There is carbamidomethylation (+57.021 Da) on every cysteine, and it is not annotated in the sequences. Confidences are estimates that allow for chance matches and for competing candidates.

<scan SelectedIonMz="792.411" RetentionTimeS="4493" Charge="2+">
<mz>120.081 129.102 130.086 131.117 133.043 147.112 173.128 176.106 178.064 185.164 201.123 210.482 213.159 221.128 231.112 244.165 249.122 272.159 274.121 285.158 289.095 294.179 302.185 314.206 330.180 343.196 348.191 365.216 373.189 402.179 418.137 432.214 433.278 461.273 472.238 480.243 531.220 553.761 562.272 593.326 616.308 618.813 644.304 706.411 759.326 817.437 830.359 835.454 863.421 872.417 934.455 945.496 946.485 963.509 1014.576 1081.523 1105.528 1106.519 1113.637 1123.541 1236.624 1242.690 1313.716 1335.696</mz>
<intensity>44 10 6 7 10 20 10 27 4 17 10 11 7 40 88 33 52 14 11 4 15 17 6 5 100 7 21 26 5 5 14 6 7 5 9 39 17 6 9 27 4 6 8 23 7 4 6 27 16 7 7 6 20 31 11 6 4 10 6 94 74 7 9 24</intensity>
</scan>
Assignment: FTVLCQELLDAFK - confident
Mods: only the fixed ones
Molecular formula: C73H114N16O21S
Bond coverage: 11 of 12
Explained peaks: immonium F = 120.081; y1-H2O+ = 129.102; y1-NH3+ = 130.086; immonium C(cam) = 133.043; y1+ = 147.112; int. TV-CO = 173.128; int. VL-CO = 185.164; int. TV = 201.123; int. VL = 213.159; a2+ = 221.128; b2-H2O+ = 231.112; b2+ = 249.122; int. LC = 274.121; int. CQ = 289.095; y2+ = 294.179; int. TVL = 314.206; b3-H2O+ = 330.180; b3+ = 348.191; y3+ = 365.216; int. VLC = 373.189; int. LCQ = 402.179; int. CQE = 418.137; a4+ = 433.278; b4+ = 461.273; y4+ = 480.243; int. LCQE = 531.220; y9-NH3++ = 553.761; y9++ = 562.272; y5+ = 593.326; y10++ = 618.813; y6+ = 706.411; y7-H2O+ = 817.437; y7+ = 835.454; y8-H2O+ = 945.496; y8-NH3+ = 946.485; y8+ = 963.509; y9-H2O+ = 1105.528; y9-NH3+ = 1106.519; y9+ = 1123.541; y10+ = 1236.624; y11+ = 1335.696

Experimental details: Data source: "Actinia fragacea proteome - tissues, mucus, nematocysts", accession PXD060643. Sample source (organism): Actinia fragacea. Recorded for this sample: extract: SDT buffer protein extract, trypsin digest. Enzyme used for proteolysis: trypsin. Run on Q Exactive HF.